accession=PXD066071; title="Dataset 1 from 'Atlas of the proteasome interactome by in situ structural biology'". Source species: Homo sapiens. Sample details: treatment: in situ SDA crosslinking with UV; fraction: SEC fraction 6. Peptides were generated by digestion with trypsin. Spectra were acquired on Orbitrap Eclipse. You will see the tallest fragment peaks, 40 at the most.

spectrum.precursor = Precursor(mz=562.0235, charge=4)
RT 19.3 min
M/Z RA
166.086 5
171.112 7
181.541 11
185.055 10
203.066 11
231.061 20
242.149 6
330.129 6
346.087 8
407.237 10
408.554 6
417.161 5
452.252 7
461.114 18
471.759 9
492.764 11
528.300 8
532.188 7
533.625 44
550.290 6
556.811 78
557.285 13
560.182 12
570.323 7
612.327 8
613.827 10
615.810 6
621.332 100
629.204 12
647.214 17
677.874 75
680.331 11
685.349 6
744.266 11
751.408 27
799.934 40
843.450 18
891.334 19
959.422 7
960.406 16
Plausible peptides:
1. DDDDVSPFLEGLEERPQRK (secure, 99%)
Molecular formula: C95H149N27O36; Error: -0.4 ppm; Explained intensity: 82%; Backbone bonds with an ion: 12 of 18; Source protein: Proteasome subunit alpha type-1 (PSMA1, P25786); Organism: Homo sapiens; Residues whose order the peaks leave open: E14-K19
Assignments:
171.112: GL internal
203.066: a(2)
231.061: b(2)
330.129: DDV internal
346.087: b(3)
407.237: y(6)(2+)
417.161: DDVS internal
452.252: y(11)(3+)
461.114: b(4)
471.759: y(7)(2+)
528.300: y(8)(2+)
532.188: a(5)
533.625: y(13)(3+)
556.811: y(9)(2+)
560.182: b(5)
612.327: y(10)-H2O(2+)
621.332: y(10)(2+)
629.204: b(6)-H2O
647.214: b(6)
677.874: y(11)(2+)
744.266: b(7)
751.408: y(12)(2+)
799.934: y(13)(2+)
843.450: y(14)(2+)
891.334: b(8)